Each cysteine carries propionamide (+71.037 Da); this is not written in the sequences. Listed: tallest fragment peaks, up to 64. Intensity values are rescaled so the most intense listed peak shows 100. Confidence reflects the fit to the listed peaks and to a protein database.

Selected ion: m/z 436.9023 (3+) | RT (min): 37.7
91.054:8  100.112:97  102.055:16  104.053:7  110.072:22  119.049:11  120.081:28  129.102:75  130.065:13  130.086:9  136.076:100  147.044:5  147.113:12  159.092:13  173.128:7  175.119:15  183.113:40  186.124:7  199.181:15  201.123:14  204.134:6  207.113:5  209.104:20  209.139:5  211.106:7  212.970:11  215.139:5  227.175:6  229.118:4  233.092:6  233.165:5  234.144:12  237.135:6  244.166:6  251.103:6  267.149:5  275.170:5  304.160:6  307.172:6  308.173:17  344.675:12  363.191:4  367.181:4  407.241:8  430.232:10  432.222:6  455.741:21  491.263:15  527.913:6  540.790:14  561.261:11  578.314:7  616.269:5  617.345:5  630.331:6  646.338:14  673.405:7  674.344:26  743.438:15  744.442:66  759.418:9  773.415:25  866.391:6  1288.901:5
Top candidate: EVVAHVLEQER
ID confidence: 99%
Formula: C56H93N17O19 | Precursor mass error: +1.3 ppm | Matched intensity: 25% | Cleavages seen: 9 of 10 | Observed mass: 1307.685 Da
Peak assignments: y_1 175.119, y_2 304.160, y_3 432.222, y_4 561.261, y_5 674.344, y_6 773.415, y_7(2+) 455.741, y_8(2+) 491.263, y_9(2+) 540.790, b_2 229.118, b_2-H2O 211.106, b_6-H2O 617.345, b_8-H2O(2+) 430.232, a_1 102.055, a_2 201.123, int. VAH 308.173, int. VVAH 407.241, immonium H 110.072

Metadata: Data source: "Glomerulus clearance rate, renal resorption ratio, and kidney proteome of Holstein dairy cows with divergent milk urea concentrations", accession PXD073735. Material from Bos taurus was analysed. The sample: strain: German Holstein; material: kidney cortex and medulla; medium: total mixed ration, 15% crude protein. Peptides were produced with trypsin as the protease. Instrument for these spectra: Q Exactive HF.